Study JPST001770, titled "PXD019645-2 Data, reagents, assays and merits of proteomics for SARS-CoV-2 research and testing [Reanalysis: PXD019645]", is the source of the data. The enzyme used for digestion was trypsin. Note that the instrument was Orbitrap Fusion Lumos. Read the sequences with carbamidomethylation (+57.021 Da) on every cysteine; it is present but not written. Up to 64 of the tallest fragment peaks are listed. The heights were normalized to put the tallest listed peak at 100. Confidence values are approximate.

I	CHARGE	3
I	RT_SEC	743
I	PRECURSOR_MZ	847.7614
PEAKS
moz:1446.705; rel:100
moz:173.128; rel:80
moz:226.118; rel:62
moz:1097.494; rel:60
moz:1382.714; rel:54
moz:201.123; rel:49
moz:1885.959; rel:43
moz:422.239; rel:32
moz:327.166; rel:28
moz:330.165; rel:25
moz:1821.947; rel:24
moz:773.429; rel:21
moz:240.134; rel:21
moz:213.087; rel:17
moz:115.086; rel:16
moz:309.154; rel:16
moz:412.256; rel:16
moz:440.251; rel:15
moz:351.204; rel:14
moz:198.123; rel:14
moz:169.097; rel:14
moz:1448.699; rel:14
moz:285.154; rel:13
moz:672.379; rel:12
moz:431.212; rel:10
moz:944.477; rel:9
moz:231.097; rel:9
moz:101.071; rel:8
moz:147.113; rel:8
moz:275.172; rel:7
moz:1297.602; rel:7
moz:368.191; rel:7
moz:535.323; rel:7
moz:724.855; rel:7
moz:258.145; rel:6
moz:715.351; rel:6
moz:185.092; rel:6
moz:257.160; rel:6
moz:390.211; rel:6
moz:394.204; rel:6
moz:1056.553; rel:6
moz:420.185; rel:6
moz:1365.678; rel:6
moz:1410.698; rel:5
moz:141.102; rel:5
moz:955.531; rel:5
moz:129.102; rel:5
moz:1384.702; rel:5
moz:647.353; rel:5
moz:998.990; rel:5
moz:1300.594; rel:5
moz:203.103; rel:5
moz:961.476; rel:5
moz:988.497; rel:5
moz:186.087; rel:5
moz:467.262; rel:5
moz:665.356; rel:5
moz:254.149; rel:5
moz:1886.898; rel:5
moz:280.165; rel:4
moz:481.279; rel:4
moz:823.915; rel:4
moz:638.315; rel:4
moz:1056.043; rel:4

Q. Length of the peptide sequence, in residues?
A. 23 amino acid residues.

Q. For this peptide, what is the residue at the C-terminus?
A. It is lysine (K).

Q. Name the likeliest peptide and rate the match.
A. SLETPQPAASLPDNTM[+15.9949]VTHLFQK
Confidence: 0.99

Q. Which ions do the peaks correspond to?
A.
1446.705: y12
173.128: a2
226.118: internal PQ
1382.714: y12-CH4SO
201.123: b2
1885.959: y17
422.239: y3
327.166: internal TPQ
330.165: b3
1821.947: y17-CH4SO
773.429: y6
240.134: internal PAA
213.087: internal PD
309.154: internal TPQ-H2O
440.251: internal PAASL
198.123: internal PQ-CO
169.097: internal PA
672.379: y5
431.212: b4
231.097: internal ET
101.071: Q immonium
147.113: y1
275.172: y2
368.191: internal QPAA
535.323: y4
258.145: y2-NH3
185.092: internal PD-CO
257.160: y2-H2O
1056.553: y19++ M+1
141.102: internal PA-CO
955.531: y8-CH4SO
129.102: y1-H2O
998.990: y18-NH3++
203.103: internal ET-CO
823.915: y14++
638.315: b6-H2O
1056.043: y19++